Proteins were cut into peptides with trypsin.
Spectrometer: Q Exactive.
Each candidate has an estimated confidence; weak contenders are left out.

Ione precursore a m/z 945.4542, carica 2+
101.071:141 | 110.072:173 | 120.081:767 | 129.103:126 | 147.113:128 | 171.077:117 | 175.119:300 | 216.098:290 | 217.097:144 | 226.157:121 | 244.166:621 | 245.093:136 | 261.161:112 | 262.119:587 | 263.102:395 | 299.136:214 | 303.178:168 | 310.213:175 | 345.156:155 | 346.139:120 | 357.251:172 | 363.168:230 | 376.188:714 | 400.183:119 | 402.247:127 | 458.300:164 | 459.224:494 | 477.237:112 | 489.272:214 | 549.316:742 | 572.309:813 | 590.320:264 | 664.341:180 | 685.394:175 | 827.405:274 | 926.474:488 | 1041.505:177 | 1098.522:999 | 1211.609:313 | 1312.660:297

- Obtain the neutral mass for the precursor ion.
  By the relation M = (m/z − 1.00728) × 2, M is 1888.894 Da.

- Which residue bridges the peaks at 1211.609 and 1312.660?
  Measured gap 101.051 versus residue mass 101.048: a match to threonine (T).

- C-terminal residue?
  The residue is arginine (R).

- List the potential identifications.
  1) FNTSQTIGDVYDFVQR (99%)

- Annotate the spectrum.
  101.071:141 imm(Q) | 110.072:173 ? | 120.081:767 imm(F) | 129.103:126 ? | 147.113:128 ? | 171.077:117 ? | 175.119:300 y(1) | 216.098:290 internal NT | 217.097:144 ? | 226.157:121 ? | 244.166:621 ? | 245.093:136 b(2)-NH3 | 261.161:112 ? | 262.119:587 b(2) | 263.102:395 internal DF | 299.136:214 ? | 303.178:168 y(2) | 310.213:175 ? | 345.156:155 b(3)-H2O | 346.139:120 b(3)-NH3 | 357.251:172 ? | 363.168:230 b(3) | 376.188:714 ? | 400.183:119 ? | 402.247:127 y(3) | 458.300:164 ? | 459.224:494 ? | 477.237:112 ? | 489.272:214 ? | 549.316:742 y(4) | 572.309:813 ? | 590.320:264 ? | 664.341:180 y(5) | 685.394:175 ? | 827.405:274 y(6) | 926.474:488 y(7) | 1041.505:177 y(8) | 1098.522:999 y(9) | 1211.609:313 y(10) | 1312.660:297 y(11)

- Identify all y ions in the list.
  y1, y2, y3, y4, y5, y6, y7, y8, y9, y10 and y11.

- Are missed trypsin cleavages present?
  It has none.

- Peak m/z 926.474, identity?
  The peak at m/z 926.474 is assigned to y(7), which represents the last 7 residues (VYDFVQR), charge 1+.